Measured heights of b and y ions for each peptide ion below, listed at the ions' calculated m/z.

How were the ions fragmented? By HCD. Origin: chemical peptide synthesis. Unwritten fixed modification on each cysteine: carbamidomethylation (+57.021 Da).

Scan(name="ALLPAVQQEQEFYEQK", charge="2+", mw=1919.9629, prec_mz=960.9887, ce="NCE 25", peak_list=[(147.113, 13, "y1"), (185.128, 109, "b2"), (275.171, 26, "y2"), (298.213, 50, "b3"), (395.265, 9, "b4"), (404.214, 33, "y3"), (466.302, 24, "b5"), (565.371, 51, "b6"), (567.277, 39, "y4"), (614.778, 1, "y9(2+)"), (678.807, 6, "y10(2+)"), (693.429, 16, "b7"), (714.346, 29, "y5"), (728.341, 12, "y11(2+)"), (763.860, 2, "y12(2+)"), (812.386, 999, "y13(2+)"), (821.488, 11, "b8"), (843.388, 23, "y6"), (868.928, 169, "y14(2+)"), (925.470, 1, "y15(2+)"), (950.531, 7, "b9"), (971.447, 22, "y7"), (1078.589, 5, "b10"), (1100.490, 33, "y8"), (1207.632, 8, "b11"), (1228.548, 44, "y9"), (1354.700, 7, "b12"), (1356.607, 77, "y10"), (1455.675, 32, "y11"), (1517.763, 5, "b13"), (1526.712, 14, "y12"), (1623.765, 119, "y13"), (1646.806, 4, "b14"), (1736.849, 3, "y14"), (1774.865, 1, "b15")])

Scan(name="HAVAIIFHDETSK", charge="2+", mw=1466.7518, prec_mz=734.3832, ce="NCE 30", peak_list=[(147.113, 68, "y1"), (209.103, 999, "b2"), (234.145, 43, "y2"), (308.172, 244, "b3"), (335.193, 54, "y3"), (379.209, 276, "b4"), (445.256, 34, "b8(2+)"), (464.235, 68, "y4"), (492.293, 226, "b5"), (502.769, 44, "b9(2+)"), (567.291, 50, "b10(2+)"), (579.262, 105, "y5"), (605.377, 132, "b6"), (617.814, 52, "b11(2+)"), (665.854, 39, "y12(2+)"), (716.321, 293, "y6"), (752.445, 125, "b7"), (863.389, 312, "y7"), (976.473, 337, "y8"), (1089.557, 199, "y9"), (1160.595, 394, "y10"), (1259.663, 554, "y11"), (1330.700, 222, "y12")])

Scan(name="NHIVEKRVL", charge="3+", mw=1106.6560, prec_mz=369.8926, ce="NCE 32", peak_list=[(132.102, 175, "y1"), (231.170, 43, "y2"), (252.109, 995, "b2"), (258.187, 77, "y4(2+)"), (322.708, 49, "y5(2+)"), (365.193, 710, "b3"), (372.242, 214, "y6(2+)"), (387.271, 650, "y3"), (428.784, 116, "y7(2+)"), (439.254, 31, "b7(2+)"), (464.262, 117, "b4"), (497.314, 108, "y8(2+)"), (515.366, 999, "y4"), (593.304, 22, "b5"), (644.409, 810, "y5"), (743.477, 615, "y6"), (856.561, 108, "y7")])

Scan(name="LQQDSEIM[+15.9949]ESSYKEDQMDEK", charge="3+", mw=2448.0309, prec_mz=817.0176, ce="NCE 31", peak_list=[(147.113, 346, "y1"), (242.150, 999, "b2"), (276.155, 526, "y2"), (391.182, 276, "y3"), (522.223, 111, "y4"), (650.281, 240, "y5"), (744.812, 115, "y12(2+)"), (842.872, 103, "b14(2+)"), (874.871, 185, "y14(2+)"), (894.351, 163, "y7"), (1022.446, 207, "y8"), (1104.451, 196, "y18(2+)"), (1272.541, 141, "y10"), (1359.573, 137, "y11")])

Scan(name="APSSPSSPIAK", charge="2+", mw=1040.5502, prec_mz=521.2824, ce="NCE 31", peak_list=[(147.113, 251, "y1"), (169.097, 421, "b2"), (218.150, 84, "y2"), (256.129, 127, "b3"), (343.161, 169, "b4"), (350.205, 288, "y7(2+)"), (393.721, 64, "y8(2+)"), (485.764, 999, "y10(2+)"), (602.351, 117, "y6"), (699.404, 922, "y7"), (786.436, 270, "y8"), (873.468, 780, "y9"), (970.520, 73, "y10")])

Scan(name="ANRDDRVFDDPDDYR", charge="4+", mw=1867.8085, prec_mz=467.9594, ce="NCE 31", peak_list=[(175.119, 115, "y1"), (333.148, 123, "y5(2+)"), (338.182, 345, "y2"), (363.841, 9, "b9(3+)"), (364.675, 31, "b6(2+)"), (414.210, 47, "b7(2+)"), (453.209, 188, "y3"), (457.215, 54, "b4"), (487.744, 61, "b8(2+)"), (545.257, 286, "b9(2+)"), (568.236, 180, "y4"), (572.242, 28, "b5"), (602.771, 999, "b10(2+)"), (651.297, 41, "b11(2+)"), (665.289, 66, "y5"), (708.811, 22, "b12(2+)")])

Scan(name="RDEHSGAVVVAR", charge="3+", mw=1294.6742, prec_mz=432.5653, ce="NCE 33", peak_list=[(175.119, 393, "y1"), (222.650, 15, "y4(2+)"), (246.156, 163, "y2"), (269.622, 571, "b4(2+)"), (272.135, 258, "b2"), (272.184, 18, "y5(2+)"), (313.138, 347, "b5(2+)"), (341.649, 852, "b6(2+)"), (345.224, 544, "y3"), (377.167, 700, "b7(2+)"), (401.178, 634, "b3"), (426.702, 145, "b8(2+)"), (444.293, 999, "y4"), (476.236, 29, "b9(2+)"), (538.237, 322, "b4"), (543.361, 473, "y5"), (614.398, 262, "y6"), (625.269, 12, "b5"), (671.420, 520, "y7"), (682.290, 65, "b6"), (753.327, 171, "b7"), (758.452, 311, "y8"), (852.396, 44, "b8")])

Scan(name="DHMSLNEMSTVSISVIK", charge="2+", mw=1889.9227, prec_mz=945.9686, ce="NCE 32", peak_list=[(147.113, 118, "y1"), (253.093, 999, "b2"), (260.197, 127, "y2"), (359.265, 40, "y3"), (384.134, 435, "b3"), (446.297, 163, "y4"), (471.166, 180, "b4"), (479.691, 14, "b8(2+)"), (559.381, 48, "y5"), (584.250, 53, "b5"), (623.266, 13, "b11(2+)"), (646.413, 150, "y6"), (666.782, 20, "b12(2+)"), (698.293, 70, "b6"), (745.482, 39, "y7"), (827.335, 120, "b7"), (846.529, 43, "y8"), (888.455, 25, "y16(2+)"), (933.562, 88, "y9"), (958.376, 70, "b8"), (1045.408, 41, "b9"), (1064.602, 76, "y10"), (1193.645, 55, "y11"), (1245.524, 39, "b11"), (1307.688, 128, "y12"), (1332.556, 24, "b12"), (1420.772, 42, "y13"), (1507.804, 123, "y14"), (1532.672, 13, "b14"), (1638.844, 62, "y15")])

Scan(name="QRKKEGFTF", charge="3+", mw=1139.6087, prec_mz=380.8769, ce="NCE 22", peak_list=[(166.086, 445, "y1"), (267.134, 55, "y2"), (285.167, 4, "b2"), (335.703, 3, "b5(2+)"), (364.214, 5, "b6(2+)"), (413.262, 9, "b3"), (437.748, 128, "b7(2+)"), (488.272, 999, "b8(2+)"), (541.357, 5, "b4"), (727.421, 5, "b6")])

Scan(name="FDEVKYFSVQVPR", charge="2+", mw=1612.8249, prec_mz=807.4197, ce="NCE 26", peak_list=[(263.103, 176, "b2"), (272.172, 244, "y2"), (392.145, 569, "b3"), (491.214, 223, "b4"), (499.299, 117, "y4"), (562.317, 114, "y9(2+)"), (598.367, 151, "y5"), (611.851, 121, "y10(2+)"), (676.372, 283, "y11(2+)"), (685.399, 311, "y6"), (782.372, 152, "b6"), (832.468, 436, "y7"), (995.531, 999, "y8"), (1123.626, 310, "y9")])